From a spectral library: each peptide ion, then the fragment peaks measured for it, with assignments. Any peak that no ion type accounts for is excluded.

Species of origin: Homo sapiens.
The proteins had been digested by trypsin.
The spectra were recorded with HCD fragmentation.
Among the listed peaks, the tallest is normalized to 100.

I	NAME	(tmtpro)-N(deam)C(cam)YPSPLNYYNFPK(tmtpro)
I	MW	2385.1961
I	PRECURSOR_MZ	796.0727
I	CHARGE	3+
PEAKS
120.081; 24% [imm(F)] / 136.075; 51% [imm(Y)] / 183.149; 15% [int(PL-CO)] / 185.092; 8% [int(PS)] / 211.144; 10% [int(PL)] / 250.118; 9% [int(NY-CO)] / 274.691; 11% [y2^2] / 278.112; 11% [int(NY)] / 305.215; 32% [cleaved tag] / 325.187; 24% [int(PLN)]
420.242; 24% [b1] / 451.321; 41% [y1] / 488.251; 7% [int(PLNY)] / 548.374; 100% [y2] / 580.272; 29% [b2] / 672.333; 6% [int(PSPLNY)] / 695.444; 13% [y3] / 715.343; 16% [a3] / 743.335; 52% [b3] / 809.482; 11% [y4]
909.409; 17% [b5-H2O] / 927.421; 46% [b5] / 972.547; 6% [y5] / 1137.553; 12% [b7] / 1251.600; 7% [b8]
//
Match probability: 99%

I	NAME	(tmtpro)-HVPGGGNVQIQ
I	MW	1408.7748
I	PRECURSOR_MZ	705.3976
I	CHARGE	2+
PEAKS
147.076; 37% [y1] / 155.081; 2% [int(PG)] / 186.124; 3% [int(NV-CO)] / 197.128; 5% [int(VP)] / 212.103; 3% [int(PGG)] / 214.118; 2% [int(NV)] / 228.135; 3% [int(VQ)] / 242.149; 2% [y2-H2O] / 243.133; 2% [y2-NH3] / 260.160; 17% [y2]
269.124; 5% [int(PGGG)] / 305.215; 4% [cleaved tag] / 370.209; 6% [y3-H2O] / 376.724; 4% [b5^2] / 383.167; 22% [int(PGGGN)] / 405.234; 13% [b6^2] / 414.280; 14% [a1] / 442.274; 62% [b1] / 462.255; 91% [b7^2] / 482.235; 17% [int(PGGGNV)]
511.789; 35% [b8^2] / 513.348; 14% [a2] / 541.342; 100% [b2] / 567.306; 4% [b9-NH3^2] / 575.818; 8% [b9^2] / 752.437; 2% [b5] / 809.457; 4% [b6] / 869.450; 3% [y9] / 923.502; 20% [b7] / 1022.569; 9% [b8]
1150.623; 4% [b9]
//
Match probability: 99%

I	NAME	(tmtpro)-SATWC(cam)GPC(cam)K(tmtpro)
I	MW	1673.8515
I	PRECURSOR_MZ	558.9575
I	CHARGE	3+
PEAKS
155.081; 19% [int(GP)] / 159.091; 97% [imm(W)] / 218.059; 6% [int(C(cam)G)] / 226.164; 5% [y1^2] / 230.096; 8% [int(PC(cam)-CO)] / 258.091; 6% [int(PC(cam))] / 305.215; 24% [cleaved tag] / 315.112; 8% [int(C(cam)GP)] / 354.706; 39% [y3^2] / 383.217; 6% [y4^2]
392.248; 16% [b1] / 435.290; 5% [a2] / 445.275; 5% [b2-H2O] / 451.321; 79% [y1] / 463.284; 40% [b2] / 536.338; 11% [a3] / 546.321; 28% [b3-H2O] / 564.332; 100% [b3] / 611.351; 64% [y2] / 708.403; 31% [y3]
722.417; 17% [a4] / 732.400; 7% [b4-H2O] / 750.411; 15% [b4] / 765.425; 36% [y4]
//
Match probability: 99%

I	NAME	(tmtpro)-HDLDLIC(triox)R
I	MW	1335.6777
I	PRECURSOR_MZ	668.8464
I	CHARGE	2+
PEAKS
110.071; 1% [imm(H)] / 112.087; 3% [imm(R-NH3)] / 157.108; 1% [y1-H2O] / 158.092; 3% [y1-NH3] / 175.118; 100% [y1] / 305.215; 2% [cleaved tag] / 326.112; 45% [y2] / 393.210; 6% [b4^2] / 414.279; 4% [a1] / 439.196; 7% [y3]
442.274; 6% [b1] / 552.279; 3% [y4] / 557.300; 16% [b2] / 642.390; 2% [a3] / 785.411; 40% [b4] / 870.500; 6% [a5] / 898.495; 20% [b5] / 983.584; 3% [a6] / 1011.578; 11% [b6]
//
Match probability: 90%